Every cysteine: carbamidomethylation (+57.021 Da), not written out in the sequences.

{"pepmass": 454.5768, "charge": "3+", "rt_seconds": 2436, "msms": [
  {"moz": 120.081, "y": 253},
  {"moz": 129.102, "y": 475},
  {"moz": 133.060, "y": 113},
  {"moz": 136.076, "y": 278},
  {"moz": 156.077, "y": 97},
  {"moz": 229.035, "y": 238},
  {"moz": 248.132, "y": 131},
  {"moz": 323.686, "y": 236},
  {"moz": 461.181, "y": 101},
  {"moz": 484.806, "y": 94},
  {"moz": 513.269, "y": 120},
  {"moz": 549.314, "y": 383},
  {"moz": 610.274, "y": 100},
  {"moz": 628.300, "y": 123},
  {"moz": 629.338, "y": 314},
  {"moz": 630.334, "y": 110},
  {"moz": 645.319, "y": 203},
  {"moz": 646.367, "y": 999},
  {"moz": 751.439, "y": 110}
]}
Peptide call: KEATTNAPFRLN
P(correct): 0.90
Modifications: none
Molecular formula: C59H96N18O19
Precursor mass error: -1.0 ppm
Intensity explained: 59%
Bonds covered: 4 of 11
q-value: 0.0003
Organism: Homo sapiens
Neutral mass: 1360.709 Da
Residues whose order the peaks leave open: K1-N6, F9-L11
Fragment assignments: y1 (133.060), y4 (549.314), y5 (646.367), y5^2 (323.686), b6 (645.319), y5-17 (629.338), b5-18 (513.269), immonium F (120.081)

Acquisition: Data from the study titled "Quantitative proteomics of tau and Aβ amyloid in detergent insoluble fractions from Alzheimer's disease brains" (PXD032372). The sample is from Homo sapiens. Recorded for this sample: material: frontal cortex; clinical group: Alzheimer's disease. Digested with Lys-N. The measurements used Orbitrap Eclipse as the mass spectrometer and HCD for fragmentation.